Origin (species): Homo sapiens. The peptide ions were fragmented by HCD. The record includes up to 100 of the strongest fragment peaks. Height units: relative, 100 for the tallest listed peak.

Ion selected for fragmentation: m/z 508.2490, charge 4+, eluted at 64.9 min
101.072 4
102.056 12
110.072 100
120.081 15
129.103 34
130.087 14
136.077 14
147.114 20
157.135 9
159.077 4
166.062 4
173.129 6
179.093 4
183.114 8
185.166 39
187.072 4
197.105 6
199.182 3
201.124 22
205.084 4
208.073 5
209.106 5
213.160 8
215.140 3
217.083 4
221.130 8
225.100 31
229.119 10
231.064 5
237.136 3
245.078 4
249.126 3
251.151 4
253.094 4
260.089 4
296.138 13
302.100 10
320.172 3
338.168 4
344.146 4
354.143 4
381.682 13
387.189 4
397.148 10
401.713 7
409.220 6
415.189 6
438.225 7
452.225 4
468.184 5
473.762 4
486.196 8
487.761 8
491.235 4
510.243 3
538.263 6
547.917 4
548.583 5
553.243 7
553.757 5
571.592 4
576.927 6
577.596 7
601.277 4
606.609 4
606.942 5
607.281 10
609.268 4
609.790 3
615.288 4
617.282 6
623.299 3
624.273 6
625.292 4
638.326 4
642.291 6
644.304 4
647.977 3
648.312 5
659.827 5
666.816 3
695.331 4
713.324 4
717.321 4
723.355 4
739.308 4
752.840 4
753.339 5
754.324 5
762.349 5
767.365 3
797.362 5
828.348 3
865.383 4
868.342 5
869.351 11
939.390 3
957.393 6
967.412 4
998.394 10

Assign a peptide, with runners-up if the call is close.
VISHAISEHVEDAGVHSGDA
Reliability: 99%

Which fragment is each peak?
ion	m/z
Imm-H	110.07
a2	185.17
int. SHA	296.14
Imm-E	102.06
int. HSGD	397.15
y18+++ 13C2	607.28
b9++	487.76
y5	486.20
b2	213.16
y17+++	577.60
y10	957.39
y7-H2O	624.27
y7	642.29
int. ISHA	409.22
y18+++ 13C	606.94
y5-H2O	468.18
y15-H2O++ 13C	753.34
y16++	797.36
y2	205.08
int. SEH	354.14
int. VED	344.15
y19+++	644.30
b14++	723.36
int. SGD	260.09
y2-H2O	187.07
y18+++	606.61
y15-H2O++	752.84
y8	713.32
y9	828.35
y10-H2O	939.39

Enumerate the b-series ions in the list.
b2, b9 and b14.

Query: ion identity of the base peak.
The identity of the m/z 110.072 peak is Imm-H: the immonium ion of histidine.